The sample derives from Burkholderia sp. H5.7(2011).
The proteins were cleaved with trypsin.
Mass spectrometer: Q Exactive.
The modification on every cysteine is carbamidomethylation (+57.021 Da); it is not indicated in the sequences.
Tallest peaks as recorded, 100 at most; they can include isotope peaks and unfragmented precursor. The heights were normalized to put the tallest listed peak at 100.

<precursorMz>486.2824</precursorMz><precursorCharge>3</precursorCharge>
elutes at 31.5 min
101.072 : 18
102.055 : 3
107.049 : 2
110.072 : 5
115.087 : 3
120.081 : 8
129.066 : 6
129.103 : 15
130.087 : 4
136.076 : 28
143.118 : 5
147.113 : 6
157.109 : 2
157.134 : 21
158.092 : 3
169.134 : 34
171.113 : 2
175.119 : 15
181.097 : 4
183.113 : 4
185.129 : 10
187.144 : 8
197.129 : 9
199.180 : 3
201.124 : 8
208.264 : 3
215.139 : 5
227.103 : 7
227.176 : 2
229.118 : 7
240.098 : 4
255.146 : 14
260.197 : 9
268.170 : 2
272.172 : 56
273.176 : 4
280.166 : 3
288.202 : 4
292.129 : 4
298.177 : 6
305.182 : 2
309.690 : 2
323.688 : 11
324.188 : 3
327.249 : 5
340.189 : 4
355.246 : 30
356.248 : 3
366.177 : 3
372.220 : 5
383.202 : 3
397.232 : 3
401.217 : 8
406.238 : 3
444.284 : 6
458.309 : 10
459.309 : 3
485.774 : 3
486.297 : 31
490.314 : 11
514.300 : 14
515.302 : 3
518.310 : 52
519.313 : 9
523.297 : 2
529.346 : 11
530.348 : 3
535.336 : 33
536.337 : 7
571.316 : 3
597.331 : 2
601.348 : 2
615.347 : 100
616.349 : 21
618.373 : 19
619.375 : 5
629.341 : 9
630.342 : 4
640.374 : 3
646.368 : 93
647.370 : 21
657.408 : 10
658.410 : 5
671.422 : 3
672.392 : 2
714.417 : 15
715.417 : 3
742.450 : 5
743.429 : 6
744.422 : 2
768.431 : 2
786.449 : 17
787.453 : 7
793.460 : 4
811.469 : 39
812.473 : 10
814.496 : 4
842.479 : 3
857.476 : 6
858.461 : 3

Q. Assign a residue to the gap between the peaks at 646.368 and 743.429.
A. They sit 97.061 apart, and that matches proline (P) (residue mass 97.053).

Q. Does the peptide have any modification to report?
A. No.

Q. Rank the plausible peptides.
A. RVVYQPVTIEPR
Confidence in the match: 0.99
Also possible: none in contention

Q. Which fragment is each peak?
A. 101.072 Q immonium, 102.055 E immonium, 120.081 b2-NH3 2+, 136.076 Y immonium, 157.109 y1-H2O, 158.092 y1-NH3, 169.134 PV-CO internal, 175.119 y1, 183.113 VT-H2O internal, 187.144 TI-CO internal, 197.129 PV internal, 201.124 VT internal, 215.139 TI internal, 227.103 EP internal, 255.146 y2-NH3, 272.172 y2, 273.176 y2 M+1, 280.166 PVT-H2O internal, 292.129 YQ internal, 298.177 PVT internal, 323.688 b5 2+, 324.188 b5 2+ M+1, 327.249 a3, 340.189 IEP internal, 355.246 b3, 356.248 b3 M+1, 383.202 y3-H2O, 397.232 y7-H2O 2+, 401.217 y3, 406.238 y7 2+, 490.314 a4, 514.300 y4, 515.302 y4 M+1, 518.310 b4, 519.313 b4 M+1, 597.331 y5-H2O, 615.347 y5, 616.349 y5 M+1, 618.373 a5, 619.375 a5 M+1, 629.341 b5-NH3, 630.342 b5-NH3 M+1, 646.368 b5, 647.370 b5 M+1, 714.417 y6, 715.417 y6 M+1, 743.429 b6, 793.460 y7-H2O, 811.469 y7, 812.473 y7 M+1